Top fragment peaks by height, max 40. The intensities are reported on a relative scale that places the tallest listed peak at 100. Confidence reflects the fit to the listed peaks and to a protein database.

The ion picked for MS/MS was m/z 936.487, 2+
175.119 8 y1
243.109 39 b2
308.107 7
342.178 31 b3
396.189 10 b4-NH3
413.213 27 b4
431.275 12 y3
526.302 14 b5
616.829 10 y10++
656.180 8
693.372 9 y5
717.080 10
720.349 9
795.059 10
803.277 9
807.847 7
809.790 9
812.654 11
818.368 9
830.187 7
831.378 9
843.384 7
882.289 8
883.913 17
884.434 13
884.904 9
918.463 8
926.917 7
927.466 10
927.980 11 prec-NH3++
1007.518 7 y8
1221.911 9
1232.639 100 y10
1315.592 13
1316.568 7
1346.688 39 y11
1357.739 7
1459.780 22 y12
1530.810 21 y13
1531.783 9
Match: NQVALNPQNTVFDAK(cam)R, probability 75%

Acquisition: Sample: Homo sapiens. Recorded for this sample: strain: HEK293A; material: cell lysate immunoprecipitate; extract: S-protein agarose pull-down, SDS-PAGE gel slices, trypsin digest. The proteins underwent trypsin digestion. Mass spectrometer: LTQ Orbitrap Elite. Fragmentation method: HCD.